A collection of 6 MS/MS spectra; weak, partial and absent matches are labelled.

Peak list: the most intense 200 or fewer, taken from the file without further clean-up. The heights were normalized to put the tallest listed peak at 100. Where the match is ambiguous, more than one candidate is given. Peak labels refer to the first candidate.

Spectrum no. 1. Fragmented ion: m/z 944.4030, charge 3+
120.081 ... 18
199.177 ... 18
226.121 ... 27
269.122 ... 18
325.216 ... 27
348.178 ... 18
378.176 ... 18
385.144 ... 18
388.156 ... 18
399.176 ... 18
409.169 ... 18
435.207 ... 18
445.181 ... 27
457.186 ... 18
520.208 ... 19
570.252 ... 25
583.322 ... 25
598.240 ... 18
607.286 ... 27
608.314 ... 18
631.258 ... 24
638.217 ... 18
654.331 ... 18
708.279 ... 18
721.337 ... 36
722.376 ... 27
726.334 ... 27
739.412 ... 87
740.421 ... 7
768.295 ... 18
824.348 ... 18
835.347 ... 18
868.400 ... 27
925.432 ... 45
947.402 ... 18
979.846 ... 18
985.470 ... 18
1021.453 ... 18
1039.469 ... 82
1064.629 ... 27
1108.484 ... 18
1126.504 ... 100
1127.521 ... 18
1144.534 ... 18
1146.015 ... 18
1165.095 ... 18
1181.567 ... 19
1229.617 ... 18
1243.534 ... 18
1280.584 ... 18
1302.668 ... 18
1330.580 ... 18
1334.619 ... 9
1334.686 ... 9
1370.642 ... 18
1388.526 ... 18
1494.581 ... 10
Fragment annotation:
607.286  y7
721.337  y9
868.400  y10
925.432  y11
1039.469  y13
1243.534  y15
520.208  b7
388.156  b5-H2O
445.181  b6-H2O
120.081  Imm-F
Top candidate: GSGFGGGSGFGGGSGFGGGSGFGGGGFGGGGFGGGR, probability 60%

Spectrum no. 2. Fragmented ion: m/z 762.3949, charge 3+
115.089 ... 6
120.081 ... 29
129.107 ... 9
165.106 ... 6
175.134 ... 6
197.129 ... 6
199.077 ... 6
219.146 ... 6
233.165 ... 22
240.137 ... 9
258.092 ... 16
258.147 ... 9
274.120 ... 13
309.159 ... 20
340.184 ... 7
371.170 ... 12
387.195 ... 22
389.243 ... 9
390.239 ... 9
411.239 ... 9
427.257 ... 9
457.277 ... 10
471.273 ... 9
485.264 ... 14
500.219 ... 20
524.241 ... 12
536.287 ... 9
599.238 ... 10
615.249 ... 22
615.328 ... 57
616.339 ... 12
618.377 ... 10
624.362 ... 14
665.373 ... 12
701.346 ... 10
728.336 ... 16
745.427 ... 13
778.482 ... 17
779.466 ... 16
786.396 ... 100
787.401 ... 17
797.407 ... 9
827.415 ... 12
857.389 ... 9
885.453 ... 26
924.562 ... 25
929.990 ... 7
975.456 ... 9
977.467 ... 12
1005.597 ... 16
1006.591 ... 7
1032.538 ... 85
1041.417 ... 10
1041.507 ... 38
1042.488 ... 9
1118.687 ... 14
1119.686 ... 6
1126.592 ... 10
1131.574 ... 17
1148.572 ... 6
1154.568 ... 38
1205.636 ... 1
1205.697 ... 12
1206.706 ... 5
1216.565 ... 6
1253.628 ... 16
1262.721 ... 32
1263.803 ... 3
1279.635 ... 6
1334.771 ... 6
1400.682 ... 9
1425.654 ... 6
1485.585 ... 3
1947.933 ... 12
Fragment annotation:
615.328  y5
786.396  y7
885.453  y8
1032.538  y9
1131.574  y10
427.257  b4
797.407  b7
1041.507  b9
1154.568  b10
1253.628  b11
1400.682  b12
258.147  y2-H2O
1042.488  y18-NH3++
340.184  int. ELP
371.170  int. LPC(cam)
120.081  Imm-F
787.401  y7 13C
Top candidate: LAELPC(cam)LEDLVFVGNPLEEK, probability 90%
PTMs: carbamidomethylation on C6 | Molecular formula: C103H165N23O33S | Calculated monoisotopic mass: 2284.1661 Da | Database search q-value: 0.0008 | Residues the ladder does not order: L1-L4, P5-L7, E8-D9, G14-N15, P16-K20

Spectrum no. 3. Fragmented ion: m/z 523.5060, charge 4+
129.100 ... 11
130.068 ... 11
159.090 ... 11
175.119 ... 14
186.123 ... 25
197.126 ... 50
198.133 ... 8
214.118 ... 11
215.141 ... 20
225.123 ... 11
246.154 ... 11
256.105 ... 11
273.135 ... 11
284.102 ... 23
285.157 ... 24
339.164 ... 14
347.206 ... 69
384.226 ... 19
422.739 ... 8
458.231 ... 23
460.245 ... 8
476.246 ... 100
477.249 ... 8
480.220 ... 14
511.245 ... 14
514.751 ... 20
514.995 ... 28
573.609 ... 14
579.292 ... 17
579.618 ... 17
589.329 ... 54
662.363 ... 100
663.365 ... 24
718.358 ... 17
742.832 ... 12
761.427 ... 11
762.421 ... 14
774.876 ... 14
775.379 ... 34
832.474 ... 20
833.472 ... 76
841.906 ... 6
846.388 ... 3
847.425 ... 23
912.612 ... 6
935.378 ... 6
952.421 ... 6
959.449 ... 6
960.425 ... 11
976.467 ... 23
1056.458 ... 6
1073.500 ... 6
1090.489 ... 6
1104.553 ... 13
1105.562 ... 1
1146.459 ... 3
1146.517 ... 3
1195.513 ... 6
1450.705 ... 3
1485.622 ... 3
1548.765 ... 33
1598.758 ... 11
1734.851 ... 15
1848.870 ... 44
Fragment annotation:
175.119  y1
246.154  y2
347.206  y3
476.246  y4
589.329  y5
847.425  y7
976.467  y8
1104.553  y9
1548.765  y13
774.876  y13++
1734.851  y14
1848.870  y15
458.231  y4-H2O
959.449  y8-NH3
480.220  y8-NH3++
225.123  b2-H2O
339.164  b3-H2O
1485.622  b12-NH3
742.832  b12-H2O++
1598.758  b13-NH3
215.141  a2
159.090  Imm-W
477.249  y4 13C
1105.562  y9 13C
Top candidate: ELNWNDSKKEEELETAR, probability 99%
PTMs: none | Molecular formula: C88H139N25O34 | Calculated monoisotopic mass: 2089.9916 Da | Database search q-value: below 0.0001 | Residues the ladder does not order: E1-L2, N5-K8

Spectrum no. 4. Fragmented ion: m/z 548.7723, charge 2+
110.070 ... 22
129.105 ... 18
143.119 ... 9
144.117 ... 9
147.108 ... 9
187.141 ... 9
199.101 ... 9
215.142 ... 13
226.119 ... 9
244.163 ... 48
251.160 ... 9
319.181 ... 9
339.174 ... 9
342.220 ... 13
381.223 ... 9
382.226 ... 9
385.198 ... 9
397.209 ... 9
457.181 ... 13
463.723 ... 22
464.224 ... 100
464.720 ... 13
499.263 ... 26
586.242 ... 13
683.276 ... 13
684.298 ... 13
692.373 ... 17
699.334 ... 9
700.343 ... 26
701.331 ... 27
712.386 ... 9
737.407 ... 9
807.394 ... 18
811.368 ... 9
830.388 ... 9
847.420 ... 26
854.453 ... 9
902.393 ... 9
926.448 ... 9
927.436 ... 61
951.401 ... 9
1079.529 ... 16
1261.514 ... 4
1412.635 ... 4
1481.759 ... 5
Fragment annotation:
244.163  y2
381.223  y3
700.343  y6
926.448  y8
463.723  y8++
397.209  b4
811.368  y7-H2O
143.119  a2
457.181  int. GFDH
683.276  int. PEGFDH
110.070  Imm-H
Top candidate: GLPEGFDHPK, probability 90%
PTMs: none | Molecular formula: C50H73N13O15 | Calculated monoisotopic mass: 1095.5349 Da | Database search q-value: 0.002 | Residues the ladder does not order: G1-L2, P3-E4, G5-D7, P9-K10

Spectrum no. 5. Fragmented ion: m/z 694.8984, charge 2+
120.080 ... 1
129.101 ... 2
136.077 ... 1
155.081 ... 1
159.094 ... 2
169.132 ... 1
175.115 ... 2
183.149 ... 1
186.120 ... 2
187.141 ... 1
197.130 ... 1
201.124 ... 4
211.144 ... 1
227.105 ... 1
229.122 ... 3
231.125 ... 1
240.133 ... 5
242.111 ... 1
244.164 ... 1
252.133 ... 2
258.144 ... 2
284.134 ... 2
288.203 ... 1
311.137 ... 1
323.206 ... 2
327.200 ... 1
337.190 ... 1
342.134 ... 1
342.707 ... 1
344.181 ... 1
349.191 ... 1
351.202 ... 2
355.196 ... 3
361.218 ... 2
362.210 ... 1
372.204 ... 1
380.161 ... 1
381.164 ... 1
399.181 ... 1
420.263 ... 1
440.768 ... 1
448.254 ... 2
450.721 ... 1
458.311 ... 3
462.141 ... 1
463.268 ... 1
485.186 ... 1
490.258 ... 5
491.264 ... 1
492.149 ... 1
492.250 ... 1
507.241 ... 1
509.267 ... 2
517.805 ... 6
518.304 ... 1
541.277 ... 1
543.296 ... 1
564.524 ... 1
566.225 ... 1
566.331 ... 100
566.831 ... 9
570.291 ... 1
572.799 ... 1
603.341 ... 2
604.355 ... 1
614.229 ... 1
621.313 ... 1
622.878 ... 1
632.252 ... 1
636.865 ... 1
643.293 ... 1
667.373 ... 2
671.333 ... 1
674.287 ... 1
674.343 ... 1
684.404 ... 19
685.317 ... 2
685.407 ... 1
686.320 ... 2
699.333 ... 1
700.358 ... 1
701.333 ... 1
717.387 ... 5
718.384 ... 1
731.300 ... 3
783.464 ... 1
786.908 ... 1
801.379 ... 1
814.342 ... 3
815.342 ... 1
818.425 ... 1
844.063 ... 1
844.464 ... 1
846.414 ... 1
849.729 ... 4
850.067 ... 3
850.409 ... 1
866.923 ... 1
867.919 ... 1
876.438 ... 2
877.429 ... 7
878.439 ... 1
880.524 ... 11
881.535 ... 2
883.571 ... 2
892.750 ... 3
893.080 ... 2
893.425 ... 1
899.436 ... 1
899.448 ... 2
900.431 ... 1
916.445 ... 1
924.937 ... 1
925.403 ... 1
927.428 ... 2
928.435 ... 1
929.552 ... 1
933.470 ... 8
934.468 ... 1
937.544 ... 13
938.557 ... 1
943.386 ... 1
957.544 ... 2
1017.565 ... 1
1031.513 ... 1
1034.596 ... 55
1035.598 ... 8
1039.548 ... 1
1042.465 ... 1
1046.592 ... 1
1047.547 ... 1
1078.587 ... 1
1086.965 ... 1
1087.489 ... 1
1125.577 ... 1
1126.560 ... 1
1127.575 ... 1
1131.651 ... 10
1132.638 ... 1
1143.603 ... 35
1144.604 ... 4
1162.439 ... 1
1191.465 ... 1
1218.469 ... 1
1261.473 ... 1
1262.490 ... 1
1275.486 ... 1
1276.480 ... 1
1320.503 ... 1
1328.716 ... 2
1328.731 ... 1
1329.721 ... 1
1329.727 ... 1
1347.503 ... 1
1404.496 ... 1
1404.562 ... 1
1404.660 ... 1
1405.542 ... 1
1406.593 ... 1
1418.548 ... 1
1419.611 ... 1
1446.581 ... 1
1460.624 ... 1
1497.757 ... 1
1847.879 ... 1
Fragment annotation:
175.115  y1
288.203  y2
458.311  y4
684.404  y6
783.464  y7
880.524  y8
440.768  y8++
937.544  y9
1034.596  y10
517.805  y10++
1131.651  y11
566.331  y11++
622.878  y12++
258.144  b3
355.196  b4
509.267  b6
667.373  y6-NH3
1017.565  y10-NH3
240.133  b3-H2O
337.190  b4-H2O
327.200  a4
155.081  int. PG
183.149  int. LP-CO
201.124  int. SL
211.144  int. LP
252.133  int. PPG
351.202  int. PGPV
448.254  int. PPGPV
518.304  y10++ 13C
566.831  y11++ 13C
685.407  y6 13C
881.535  y8 13C
1035.598  y10 13C
Top candidate: GSLPPGPVPEGLIR, probability 99%
PTMs: none | Molecular formula: C63H105N17O18 | Calculated monoisotopic mass: 1387.7823 Da | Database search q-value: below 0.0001 | Residues the ladder does not order: G1-S2, P9-E10, G11-L12

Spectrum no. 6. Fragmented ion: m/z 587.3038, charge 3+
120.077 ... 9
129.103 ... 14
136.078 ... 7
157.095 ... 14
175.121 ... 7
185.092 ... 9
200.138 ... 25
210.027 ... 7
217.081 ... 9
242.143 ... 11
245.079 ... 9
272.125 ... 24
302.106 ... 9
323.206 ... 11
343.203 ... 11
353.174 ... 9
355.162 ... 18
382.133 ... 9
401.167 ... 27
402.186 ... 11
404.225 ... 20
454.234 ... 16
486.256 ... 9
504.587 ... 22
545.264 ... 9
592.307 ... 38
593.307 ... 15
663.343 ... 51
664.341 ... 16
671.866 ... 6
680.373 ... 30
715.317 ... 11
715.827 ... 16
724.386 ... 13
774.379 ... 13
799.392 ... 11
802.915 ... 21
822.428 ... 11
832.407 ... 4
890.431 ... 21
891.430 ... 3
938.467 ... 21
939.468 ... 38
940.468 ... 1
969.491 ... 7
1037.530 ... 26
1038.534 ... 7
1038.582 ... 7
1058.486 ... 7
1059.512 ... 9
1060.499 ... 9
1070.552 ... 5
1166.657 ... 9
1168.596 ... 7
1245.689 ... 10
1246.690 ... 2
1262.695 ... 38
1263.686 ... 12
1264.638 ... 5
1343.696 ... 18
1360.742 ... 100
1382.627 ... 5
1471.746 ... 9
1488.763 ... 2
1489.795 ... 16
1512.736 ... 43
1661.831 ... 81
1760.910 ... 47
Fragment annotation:
175.121  y1
404.225  y3
592.307  y5
663.343  y6
938.467  y8
1037.530  y9
1262.695  y11
680.373  y12++
1488.763  y13
157.095  b2
272.125  b3
401.167  b4
822.428  b8
969.491  b9
1168.596  b11
774.379  y7-NH3
671.866  y12-NH3++
1471.746  y13-NH3
129.103  a2
323.206  int. PPK
593.307  y5 13C
664.341  y6 13C
1038.534  y9 13C
Top candidate: VGDEPPKVFQASTQTR, probability 99%
PTMs: none | Molecular formula: C76H122N22O26 | Calculated monoisotopic mass: 1758.8901 Da | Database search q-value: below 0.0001 | Residues the ladder does not order: V1-G2, P6-K7, S12-T13, Q14-T15

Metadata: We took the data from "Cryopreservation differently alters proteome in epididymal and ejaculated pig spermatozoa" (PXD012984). The sample analysed here came from Sus scrofa domesticus. Conditions of this sample: material: spermatozoa. The protease used was trypsin. Source instrument: TripleTOF 5600.